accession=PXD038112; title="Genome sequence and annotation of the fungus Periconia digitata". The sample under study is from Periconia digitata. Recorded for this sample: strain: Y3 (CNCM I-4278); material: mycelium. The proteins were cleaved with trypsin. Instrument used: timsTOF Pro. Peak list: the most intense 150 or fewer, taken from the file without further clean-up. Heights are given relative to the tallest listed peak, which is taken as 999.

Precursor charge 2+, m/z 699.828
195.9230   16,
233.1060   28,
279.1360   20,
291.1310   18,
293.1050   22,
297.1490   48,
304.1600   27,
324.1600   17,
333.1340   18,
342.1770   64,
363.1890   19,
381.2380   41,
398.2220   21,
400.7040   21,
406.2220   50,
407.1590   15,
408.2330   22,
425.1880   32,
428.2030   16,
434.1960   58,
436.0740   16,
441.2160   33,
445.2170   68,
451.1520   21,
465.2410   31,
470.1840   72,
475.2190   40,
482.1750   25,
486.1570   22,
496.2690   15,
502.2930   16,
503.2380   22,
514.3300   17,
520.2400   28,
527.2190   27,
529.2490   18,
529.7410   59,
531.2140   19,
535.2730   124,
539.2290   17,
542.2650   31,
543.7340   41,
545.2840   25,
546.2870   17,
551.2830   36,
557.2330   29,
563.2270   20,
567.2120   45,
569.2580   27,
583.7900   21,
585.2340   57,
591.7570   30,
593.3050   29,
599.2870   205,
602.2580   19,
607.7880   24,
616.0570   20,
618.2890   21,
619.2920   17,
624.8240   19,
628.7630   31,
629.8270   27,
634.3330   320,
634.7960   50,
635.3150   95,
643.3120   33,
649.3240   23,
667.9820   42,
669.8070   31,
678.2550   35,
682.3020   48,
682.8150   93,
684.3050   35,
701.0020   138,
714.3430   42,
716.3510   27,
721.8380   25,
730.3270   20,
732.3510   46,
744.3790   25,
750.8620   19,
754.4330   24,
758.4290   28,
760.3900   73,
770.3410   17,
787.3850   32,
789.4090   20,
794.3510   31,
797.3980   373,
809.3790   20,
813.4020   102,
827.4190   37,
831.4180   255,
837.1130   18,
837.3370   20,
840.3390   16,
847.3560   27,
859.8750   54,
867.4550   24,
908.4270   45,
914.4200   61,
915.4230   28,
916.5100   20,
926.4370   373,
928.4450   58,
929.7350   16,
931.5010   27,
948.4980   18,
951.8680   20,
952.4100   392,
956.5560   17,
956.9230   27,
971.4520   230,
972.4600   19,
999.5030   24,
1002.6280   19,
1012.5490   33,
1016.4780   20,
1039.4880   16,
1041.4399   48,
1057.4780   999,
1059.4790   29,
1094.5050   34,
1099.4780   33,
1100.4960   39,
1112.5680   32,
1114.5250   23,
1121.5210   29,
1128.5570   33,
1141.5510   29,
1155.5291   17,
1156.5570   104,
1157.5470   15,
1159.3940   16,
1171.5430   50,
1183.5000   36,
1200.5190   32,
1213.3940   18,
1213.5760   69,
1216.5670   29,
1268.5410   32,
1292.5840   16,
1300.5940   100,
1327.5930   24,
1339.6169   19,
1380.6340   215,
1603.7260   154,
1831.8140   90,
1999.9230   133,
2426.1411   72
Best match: ANGVMEYVETSAK [almost certain]
Elemental formula: C59H95N15O22S
Matched intensity: 32%
Bond coverage: 9 of 12
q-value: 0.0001
Protein's organism: Periconia digitata
Residues the ladder does not order: T10-K13
What each peak is:
- 1057.4780: y9+
- 797.3980: y7+
- 926.4370: y8+
- 634.3330: y6+
- 535.2730: y5+
- 1156.5570: y10+
- 1213.5760: y11+
- 342.1770: b4+
- 585.2340: b6-NH3+
- 406.2220: y4+
- 908.4270: y8-H2O+
- 520.2400: y9-H2O++
- 847.3560: b8-NH3+
- 1327.5930: y12+
- 602.2580: b6+
- 529.2490: y9++
- 324.1600: b4-H2O+
- 1039.4880: y9-H2O+